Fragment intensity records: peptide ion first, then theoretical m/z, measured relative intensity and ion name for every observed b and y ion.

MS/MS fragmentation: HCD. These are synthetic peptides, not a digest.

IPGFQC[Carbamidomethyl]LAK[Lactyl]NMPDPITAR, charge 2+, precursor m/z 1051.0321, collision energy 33
(175.119, 70) = y1
(211.144, 13) = b2
(246.156, 7) = y2
(268.166, 10) = b3
(347.204, 9) = y3
(557.341, 100) = y5
(769.420, 23) = y7
(900.461, 15) = y8
(1014.504, 23) = y9
(1214.620, 24) = y10
(1285.657, 11) = y11

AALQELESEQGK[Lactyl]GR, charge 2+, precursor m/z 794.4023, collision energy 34
(143.081, 7) = b2
(175.119, 49) = y1
(232.140, 56) = y2
(256.166, 10) = b3
(833.411, 100) = y7
(1075.538, 31) = y9

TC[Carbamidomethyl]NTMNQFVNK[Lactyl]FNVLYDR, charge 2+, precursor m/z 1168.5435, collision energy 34
(175.119, 100) = y1
(290.146, 17) = y2
(453.209, 69) = y3
(566.293, 58) = y4
(665.362, 13) = y5
(779.405, 37) = y6
(926.473, 48) = y7
(1126.589, 26) = y8
(1240.632, 81) = y9
(1339.700, 38) = y10
(1486.769, 28) = y11
(1728.870, 19) = y13

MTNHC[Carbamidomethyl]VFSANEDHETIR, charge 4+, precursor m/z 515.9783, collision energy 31
(175.119, 42) = y1
(233.095, 10) = b2
(242.602, 1) = b4^2+
(288.203, 4) = y2
(322.618, 14) = b5^2+
(328.180, 26) = y5^2+
(347.138, 1) = b3
(372.152, 2) = b6^2+
(385.693, 12) = y6^2+
(389.251, 24) = y3
(391.183, 2) = y10^3+
(440.206, 3) = y11^3+
(445.686, 1) = b7^2+
(450.215, 5) = y7^2+
(473.228, 1) = y12^3+
(484.197, 7) = b4
(507.236, 26) = y8^2+
(518.293, 27) = y4
(524.721, 1) = b9^2+
(542.755, 42) = y9^2+
(572.258, 39) = y14^3+
(586.271, 100) = y10^2+
(610.273, 12) = y15^3+
(643.955, 25) = y16^3+
(644.228, 22) = b5
(655.352, 33) = y5
(659.805, 51) = y11^2+
(709.339, 10) = y12^2+
(743.296, 19) = b6
(770.379, 20) = y6
(789.354, 11) = y13^2+
(836.828, 1) = b14^2+
(857.884, 6) = y14^2+
(890.365, 2) = b7
(899.422, 13) = y7
(914.905, 1) = y15^2+
(977.397, 1) = b8
(1013.465, 12) = y8
(1048.434, 1) = b9
(1084.502, 5) = y9
(1171.534, 7) = y10
(1318.602, 3) = y11
(1417.671, 1) = y12

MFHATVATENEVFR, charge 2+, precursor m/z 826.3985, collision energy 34
(175.119, 61) = y1
(322.187, 6) = y2
(416.175, 73) = b3
(421.256, 9) = y3
(487.212, 20) = b4
(664.341, 15) = y5
(687.328, 12) = b6
(687.344, 12) = y12^2+
(793.384, 9) = y6
(894.432, 19) = y7
(965.469, 69) = y8
(1064.537, 37) = y9
(1165.585, 93) = y10
(1236.622, 100) = y11
(1373.681, 7) = y12

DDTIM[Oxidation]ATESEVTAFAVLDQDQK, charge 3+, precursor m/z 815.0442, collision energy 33
(147.113, 46) = y1
(231.061, 30) = b2
(275.171, 40) = y2
(332.109, 46) = b3
(390.198, 18) = y3
(445.193, 18) = b4
(518.257, 33) = y4
(592.228, 23) = b5
(633.284, 100) = y5
(746.368, 81) = y6
(845.436, 57) = y7
(916.473, 56) = y8
(1063.542, 63) = y9
(1235.627, 31) = y11

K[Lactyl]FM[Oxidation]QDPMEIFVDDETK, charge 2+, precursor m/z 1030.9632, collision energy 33
(147.113, 21) = y1
(248.160, 22) = y2
(348.192, 64) = b2
(377.203, 9) = y3
(492.230, 31) = y4
(495.227, 41) = b3
(607.257, 53) = y5
(623.286, 11) = b4
(706.325, 35) = y6
(738.313, 23) = b5
(835.365, 9) = b6
(853.394, 59) = y7
(966.478, 27) = y8
(1095.520, 16) = y9
(1226.561, 15) = y10
(1323.614, 100) = y11
(1438.641, 19) = y12